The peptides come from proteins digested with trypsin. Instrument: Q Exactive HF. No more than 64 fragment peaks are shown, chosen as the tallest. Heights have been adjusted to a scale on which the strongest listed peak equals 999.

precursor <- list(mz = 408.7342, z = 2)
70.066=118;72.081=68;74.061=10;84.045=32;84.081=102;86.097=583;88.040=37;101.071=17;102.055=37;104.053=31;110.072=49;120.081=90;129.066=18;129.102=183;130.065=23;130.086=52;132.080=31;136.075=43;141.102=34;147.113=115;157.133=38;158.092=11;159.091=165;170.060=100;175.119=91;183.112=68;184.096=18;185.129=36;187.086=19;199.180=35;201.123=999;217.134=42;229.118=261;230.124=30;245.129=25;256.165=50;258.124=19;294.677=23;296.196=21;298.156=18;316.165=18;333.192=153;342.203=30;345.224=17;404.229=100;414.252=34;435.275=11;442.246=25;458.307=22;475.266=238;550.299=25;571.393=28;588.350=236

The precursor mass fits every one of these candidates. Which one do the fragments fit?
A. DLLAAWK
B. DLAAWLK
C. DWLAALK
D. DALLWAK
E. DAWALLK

Which one? A, DLLAAWK. Matched b and y ion counts: 8 for A, 4 for B, 1 for C, 2 for D and 1 for E.

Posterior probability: 99%
Identified fragments:
147.113	y1+
333.192	y2+
404.229	y3+
475.266	y4+
588.350	y5+
294.677	y5++
229.118	b2+
342.203	b3+
129.102	y1-H2O+
130.086	y1-NH3+
316.165	y2-NH3+
88.040	a1+
201.123	a2+
157.133	internal LA-CO
185.129	internal LA
256.165	internal LAA
258.124	internal AW
442.246	internal LAAW
84.081	imm K-NH3
86.097	imm L/I
159.091	imm W